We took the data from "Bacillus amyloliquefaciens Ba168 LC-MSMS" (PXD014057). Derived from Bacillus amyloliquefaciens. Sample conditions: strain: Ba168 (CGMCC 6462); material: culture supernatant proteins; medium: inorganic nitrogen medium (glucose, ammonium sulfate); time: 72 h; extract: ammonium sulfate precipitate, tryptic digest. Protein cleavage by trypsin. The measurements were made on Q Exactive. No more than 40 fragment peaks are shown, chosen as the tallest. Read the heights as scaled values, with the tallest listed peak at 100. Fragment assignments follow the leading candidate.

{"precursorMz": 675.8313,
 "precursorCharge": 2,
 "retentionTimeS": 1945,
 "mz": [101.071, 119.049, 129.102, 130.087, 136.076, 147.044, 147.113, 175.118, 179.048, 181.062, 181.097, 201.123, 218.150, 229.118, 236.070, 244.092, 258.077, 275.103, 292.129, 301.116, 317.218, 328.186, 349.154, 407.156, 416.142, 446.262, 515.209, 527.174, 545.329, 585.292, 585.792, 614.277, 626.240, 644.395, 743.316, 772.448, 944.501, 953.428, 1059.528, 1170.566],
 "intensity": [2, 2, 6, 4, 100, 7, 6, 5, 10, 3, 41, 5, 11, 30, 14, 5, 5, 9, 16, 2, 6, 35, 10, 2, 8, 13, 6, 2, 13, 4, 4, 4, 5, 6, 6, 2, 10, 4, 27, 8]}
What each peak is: y1 147.113 | y2 218.150 | y3 317.218 | y4 446.262 | y5 545.329 | y6 644.395 | y7 772.448 | y9 944.501 | y10 1059.528 | b2 292.129 | b3 407.156 | y1-H2O 129.102 | y1-NH3 130.087 | y2-NH3 201.123 | y11-NH3 1170.566 | y11-H2O²⁺ 585.292 | b2-NH3 275.103 | int VE 229.118 | int QD 244.092 | int QDG 301.116 | int VVE 328.186 | int QDGD 416.142 | Imm-Q 101.071 | Imm-Y 136.076 | y11-H2O²⁺ 13C 585.792
Call: YQDGDQVVEVAK
Certainty: very strong
Competing matches: -
Mass error: +1.3 ppm; Explained intensity: 73%; Bond coverage: 9 of 11; Measured neutral mass: 1349.648 Da; Order not fixed by the main ion series: Y1-Q2, G4-D5